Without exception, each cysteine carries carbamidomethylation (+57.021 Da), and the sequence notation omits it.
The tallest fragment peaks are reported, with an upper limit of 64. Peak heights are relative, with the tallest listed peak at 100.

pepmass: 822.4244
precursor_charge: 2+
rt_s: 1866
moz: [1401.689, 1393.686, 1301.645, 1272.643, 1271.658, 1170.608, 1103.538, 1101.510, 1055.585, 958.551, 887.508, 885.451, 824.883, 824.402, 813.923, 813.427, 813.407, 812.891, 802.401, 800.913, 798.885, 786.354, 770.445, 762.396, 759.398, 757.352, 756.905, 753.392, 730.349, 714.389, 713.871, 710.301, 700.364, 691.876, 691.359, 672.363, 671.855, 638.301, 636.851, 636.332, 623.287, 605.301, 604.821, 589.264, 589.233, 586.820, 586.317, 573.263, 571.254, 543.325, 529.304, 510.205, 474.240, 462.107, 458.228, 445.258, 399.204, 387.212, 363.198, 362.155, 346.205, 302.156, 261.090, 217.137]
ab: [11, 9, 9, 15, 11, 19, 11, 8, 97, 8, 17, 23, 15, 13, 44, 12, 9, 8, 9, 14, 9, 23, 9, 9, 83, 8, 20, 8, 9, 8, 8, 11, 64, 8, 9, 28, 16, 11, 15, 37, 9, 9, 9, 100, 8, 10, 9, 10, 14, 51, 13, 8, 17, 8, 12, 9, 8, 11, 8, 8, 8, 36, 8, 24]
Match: MLGATDPAKSEPGTIR (near certain, 99%)
PTMs: none
Elemental formula: C69H118N20O24S
Calculated monoisotopic mass: 1642.8349 Da
Intensity explained: 63%
Backbone bonds with an ion: 10 of 15
Order not fixed by the main ion series: P7-A8, P12-R16
Peak annotations:
mz,ion
217.137,a2
302.156,b3
474.240,b5
543.325,y5
571.254,b6-H2O
589.264,b6
636.332,y12(2+)
671.855,y13(2+)
672.363,y6
691.359,y14-H2O(2+)
700.364,y14(2+)
756.905,y15(2+)
757.352,b8
759.398,y7
813.427,parent-H2O(2+)
813.923,parent-NH3(2+)
885.451,b9
887.508,y8
1055.585,y10
1101.510,b11
1170.608,y11
1271.658,y12

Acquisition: Species of origin: Adineta vaga. Sample conditions: material: whole animal soluble protein extract. Protein digestion was performed with trypsin. MS instrument: timsTOF Pro.